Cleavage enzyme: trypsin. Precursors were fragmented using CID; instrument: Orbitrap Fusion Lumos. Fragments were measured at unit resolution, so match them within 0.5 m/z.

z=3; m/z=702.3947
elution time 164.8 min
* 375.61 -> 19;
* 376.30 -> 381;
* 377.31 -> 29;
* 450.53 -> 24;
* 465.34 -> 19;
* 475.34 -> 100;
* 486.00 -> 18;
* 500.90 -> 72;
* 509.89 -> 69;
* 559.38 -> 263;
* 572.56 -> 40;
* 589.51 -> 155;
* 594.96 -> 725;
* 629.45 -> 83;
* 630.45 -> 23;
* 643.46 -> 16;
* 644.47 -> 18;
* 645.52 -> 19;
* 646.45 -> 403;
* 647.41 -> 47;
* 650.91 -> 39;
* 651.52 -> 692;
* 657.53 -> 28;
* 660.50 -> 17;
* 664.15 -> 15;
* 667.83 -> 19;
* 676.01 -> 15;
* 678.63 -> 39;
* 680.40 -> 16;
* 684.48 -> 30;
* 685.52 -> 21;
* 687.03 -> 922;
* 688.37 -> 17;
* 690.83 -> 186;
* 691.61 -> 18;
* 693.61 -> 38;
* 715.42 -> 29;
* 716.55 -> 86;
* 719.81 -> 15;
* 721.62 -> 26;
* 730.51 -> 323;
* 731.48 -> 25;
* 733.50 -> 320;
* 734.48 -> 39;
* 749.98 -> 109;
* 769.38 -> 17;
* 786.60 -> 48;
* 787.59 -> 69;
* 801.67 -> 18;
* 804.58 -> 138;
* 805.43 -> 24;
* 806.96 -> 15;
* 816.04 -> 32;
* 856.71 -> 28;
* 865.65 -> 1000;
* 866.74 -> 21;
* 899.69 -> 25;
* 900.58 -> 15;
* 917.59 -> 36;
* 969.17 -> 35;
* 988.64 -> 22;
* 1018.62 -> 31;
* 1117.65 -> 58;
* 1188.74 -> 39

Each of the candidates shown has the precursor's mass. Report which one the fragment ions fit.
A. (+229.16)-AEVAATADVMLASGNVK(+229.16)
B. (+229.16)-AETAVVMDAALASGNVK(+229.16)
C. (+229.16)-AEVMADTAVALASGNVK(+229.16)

(C)
The b and y ion matches total 9 for A, 11 for B and 15 for C.

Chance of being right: 99%
Fragment annotation: 865.65 is b16^2; 687.03 is b12^2; 594.96 is b10^2; 651.52 is b11^2; 646.45 is y4; 376.30 is y1; 730.51 is b13^2; 733.50 is y5; 559.38 is b9^2; 589.51 is y3; 804.58 is y6; 749.98 is b14-H2O^2; 475.34 is y2; 716.55 is y5-NH3; 629.45 is y4-NH3; 500.90 is b8-H2O^2; 509.89 is b8^2; 787.59 is y6-NH3; 1117.65 is b9; 786.60 is y6-H2O; 647.41 is y4 13C; 1188.74 is b10; 734.48 is y5 13C; 917.59 is y7; 816.04 is b15^2; 1018.62 is b8; 377.31 is y1 13C; 899.69 is y7-H2O; 805.43 is y6 13C; 988.64 is y8; 900.58 is y7-H2O 13C